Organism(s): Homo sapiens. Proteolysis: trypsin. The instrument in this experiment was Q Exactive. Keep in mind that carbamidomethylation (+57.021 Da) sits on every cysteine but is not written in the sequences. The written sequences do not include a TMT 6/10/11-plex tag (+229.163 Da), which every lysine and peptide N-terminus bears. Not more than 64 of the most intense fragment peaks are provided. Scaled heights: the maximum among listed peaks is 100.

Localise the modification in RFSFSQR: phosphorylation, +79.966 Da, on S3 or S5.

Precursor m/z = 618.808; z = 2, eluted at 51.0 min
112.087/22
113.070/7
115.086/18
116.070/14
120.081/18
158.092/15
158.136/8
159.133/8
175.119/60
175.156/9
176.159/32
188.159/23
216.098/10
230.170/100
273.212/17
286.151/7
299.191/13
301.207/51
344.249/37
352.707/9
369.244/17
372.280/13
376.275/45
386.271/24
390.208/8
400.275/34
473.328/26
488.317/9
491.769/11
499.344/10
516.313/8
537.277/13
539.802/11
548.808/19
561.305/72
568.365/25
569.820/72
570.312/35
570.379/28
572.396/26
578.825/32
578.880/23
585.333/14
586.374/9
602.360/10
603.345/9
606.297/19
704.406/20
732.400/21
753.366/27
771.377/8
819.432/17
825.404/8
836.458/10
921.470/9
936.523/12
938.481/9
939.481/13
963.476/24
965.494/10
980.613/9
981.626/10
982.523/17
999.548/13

Position of the modification: S3. Written out: RFS[Phospho]FSQR. A modification at S3 accounts for y3 at 390.208 and y4 at 537.277, whereas one at S5 does not.

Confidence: 95%
Peak labels: 112.087 [Imm-R-17], 120.081 [Imm-F], 158.092 [y1-17], 175.119 [y1], 230.170 [whole tag], 286.151 [y2-17], 386.271 [b1], 390.208 [y3], 516.313 [b2-17], 537.277 [y4], 569.820 [precursor-98(2+)], 602.360 [b3-98], 606.297 [y5-98], 753.366 [y6-98], 836.458 [b5-98]